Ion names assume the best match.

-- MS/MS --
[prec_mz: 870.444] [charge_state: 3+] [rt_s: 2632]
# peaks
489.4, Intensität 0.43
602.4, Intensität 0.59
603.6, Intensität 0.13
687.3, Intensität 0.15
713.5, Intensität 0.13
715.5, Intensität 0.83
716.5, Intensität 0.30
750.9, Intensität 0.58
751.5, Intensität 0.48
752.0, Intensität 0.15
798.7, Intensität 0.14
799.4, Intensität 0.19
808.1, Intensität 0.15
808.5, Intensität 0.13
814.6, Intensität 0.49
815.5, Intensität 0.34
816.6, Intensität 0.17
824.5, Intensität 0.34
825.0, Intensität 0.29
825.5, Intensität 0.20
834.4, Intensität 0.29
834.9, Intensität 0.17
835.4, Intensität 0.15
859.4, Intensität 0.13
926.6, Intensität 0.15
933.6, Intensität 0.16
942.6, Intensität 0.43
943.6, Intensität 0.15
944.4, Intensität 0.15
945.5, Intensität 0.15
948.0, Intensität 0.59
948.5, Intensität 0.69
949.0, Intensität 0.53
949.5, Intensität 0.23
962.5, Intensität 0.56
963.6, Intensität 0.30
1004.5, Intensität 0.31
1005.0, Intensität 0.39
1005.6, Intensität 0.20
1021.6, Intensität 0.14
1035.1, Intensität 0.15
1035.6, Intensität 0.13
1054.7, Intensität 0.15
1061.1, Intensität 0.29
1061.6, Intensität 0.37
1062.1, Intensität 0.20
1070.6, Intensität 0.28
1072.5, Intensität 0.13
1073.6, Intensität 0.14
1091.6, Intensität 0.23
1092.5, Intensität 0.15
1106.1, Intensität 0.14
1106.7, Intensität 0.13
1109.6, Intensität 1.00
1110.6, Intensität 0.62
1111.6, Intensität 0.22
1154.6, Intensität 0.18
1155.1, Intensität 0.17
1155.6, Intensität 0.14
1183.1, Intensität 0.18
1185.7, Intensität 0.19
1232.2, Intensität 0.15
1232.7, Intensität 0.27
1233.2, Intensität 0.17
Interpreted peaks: y5 (489.4), y6 (602.4), y7 (715.5), y8 (814.6), y9 (942.6), y12 (1185.7), y15^2 (750.9), y16^2 (824.5), y18^2 (933.6), y23^2 (1155.1), b11 (962.5), b12 (1109.6), b18^2 (834.4), b20^2 (948.0), b21^2 (1004.5), b26^2 (1232.2), b12-H2O (1091.6), b22^2 or y21-H2O^2 (1061.1), y6 13C (603.6), y7 13C (716.5), y9 13C (943.6), b11 13C (963.6), b12-H2O 13C (1092.5), b12 13C (1110.6)
Rank 1: ATGAVAASDAFFPFADGAQVLIDAGVK
Reliability: 0.90
Molecular formula: C119H181N29O37
Intensity explained: 52%
Cleavages seen: 11 of 26
From protein: Bifunctional purine biosynthesis protein PurH (purH, Q8G6B1)
Residues: 484-510
Observed mass: 2608.310 Da

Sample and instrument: Species in the dataset: Bifidobacterium longum subsp. infantis and Bifidobacterium longum subsp. infantis ATCC 15697 = JCM 1222 = DSM 20088. Sample conditions: strain: ATCC 15697 (UMA 272); material: cells; medium: modified MRS with L-cysteine 0.03% only; time: mid-exponential phase. Enzyme: trypsin. Recorded on Orbitrap Fusion. MS2 resolution: low (0.5 m/z tolerance).